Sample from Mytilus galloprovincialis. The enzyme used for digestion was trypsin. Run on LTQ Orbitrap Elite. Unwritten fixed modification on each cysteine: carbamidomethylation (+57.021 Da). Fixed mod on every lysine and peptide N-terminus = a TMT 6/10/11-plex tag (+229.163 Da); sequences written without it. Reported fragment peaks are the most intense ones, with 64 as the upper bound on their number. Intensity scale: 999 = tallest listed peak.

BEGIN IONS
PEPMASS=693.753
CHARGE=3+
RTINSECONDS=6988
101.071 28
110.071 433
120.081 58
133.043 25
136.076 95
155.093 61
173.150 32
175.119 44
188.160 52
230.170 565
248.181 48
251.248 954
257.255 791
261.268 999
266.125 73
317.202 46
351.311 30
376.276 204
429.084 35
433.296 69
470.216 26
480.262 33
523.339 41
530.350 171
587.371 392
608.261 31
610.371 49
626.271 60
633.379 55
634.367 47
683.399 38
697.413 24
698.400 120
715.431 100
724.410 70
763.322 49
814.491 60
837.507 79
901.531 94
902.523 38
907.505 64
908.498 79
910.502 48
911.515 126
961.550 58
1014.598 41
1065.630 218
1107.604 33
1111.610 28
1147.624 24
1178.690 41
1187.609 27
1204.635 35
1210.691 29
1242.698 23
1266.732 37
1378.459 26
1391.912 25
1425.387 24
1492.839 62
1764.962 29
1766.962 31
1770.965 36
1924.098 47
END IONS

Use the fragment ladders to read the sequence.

The precursor is at m/z 693.753, its charge is 3+, and its neutral mass is 2078.237 Da.

The y series is read from the C-terminus and starts from water plus a proton (19.018):
y1 376.276: +357.258 = K(+229.16)
y2 433.296: +57.020 = G
y3 530.350: +97.054 = P
y4 587.371: +57.021 = G
y5 715.431: +128.060 = Q
y6 814.491: +99.060 = V
y7 901.531: +87.040 = S
MH+ - last y ion: 1177.71 = a gap that this step does not resolve

b series, read from the N-terminus, beginning at a proton (1.007):
b1 317.202: +316.195 = S with the terminal +229.16
b2 480.262: +163.060 = Y
b 1065.630: +585.368 = a gap that this step does not resolve

Joining the ladders at b 1065.630 and y 901.531: 113.09 = L/I

Partial sequence: SY(585.368 Da)LSVQGPGK. Leu and Ile weigh the same, so both are written L.

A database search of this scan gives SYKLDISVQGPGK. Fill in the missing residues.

585.368: K[TMT6plex]LD, 585.369 by calculation
Peptide mass: 2078.234 Da (calculated).

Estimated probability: 0.99
Fragment assignments: whole tag 230.170, y4 587.371, b5 1065.630, y1 376.276, y3 530.350, y5-NH3 698.400, y5 715.431, imm(Y) 136.076, y7 901.531, y2 433.296, y6 814.491, b7^2 633.379, b1 317.202, b2 480.262, imm(Q) 101.071